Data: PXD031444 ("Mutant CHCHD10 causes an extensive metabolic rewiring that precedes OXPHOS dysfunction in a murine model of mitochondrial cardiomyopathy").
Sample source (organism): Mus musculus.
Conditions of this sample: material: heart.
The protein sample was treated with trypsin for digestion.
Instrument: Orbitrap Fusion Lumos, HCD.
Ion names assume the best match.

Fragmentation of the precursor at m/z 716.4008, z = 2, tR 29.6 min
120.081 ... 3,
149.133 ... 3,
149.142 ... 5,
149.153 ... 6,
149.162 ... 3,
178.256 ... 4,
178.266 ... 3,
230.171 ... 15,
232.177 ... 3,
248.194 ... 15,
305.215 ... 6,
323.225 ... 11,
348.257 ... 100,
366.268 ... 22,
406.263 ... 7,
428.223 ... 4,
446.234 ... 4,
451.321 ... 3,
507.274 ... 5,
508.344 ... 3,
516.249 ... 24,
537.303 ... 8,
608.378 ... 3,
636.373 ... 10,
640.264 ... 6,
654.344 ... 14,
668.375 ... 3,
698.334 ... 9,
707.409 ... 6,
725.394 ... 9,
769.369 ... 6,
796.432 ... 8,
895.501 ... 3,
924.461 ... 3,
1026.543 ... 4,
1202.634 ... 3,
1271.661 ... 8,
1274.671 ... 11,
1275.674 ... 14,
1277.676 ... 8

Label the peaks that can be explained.
m/z 305.22: cleaved tag
m/z 406.26: b1
m/z 451.32: y1
m/z 508.34: y2
m/z 537.30: b2
m/z 608.38: a3
m/z 636.37: b3
m/z 668.38: y3
m/z 707.41: b4
m/z 725.39: y4
m/z 796.43: y5
m/z 895.50: y6
m/z 924.46: b6
m/z 1026.54: y7

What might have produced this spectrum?
(tmtpro)-TMVAGC(cam)GK(tmtpro)
Match probability: 0.99

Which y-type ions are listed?
y1, y2, y3, y4, y5, y6 and y7.

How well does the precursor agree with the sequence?
Using the theoretical m/z of 716.4008, one obtains an error of 0.0 ppm.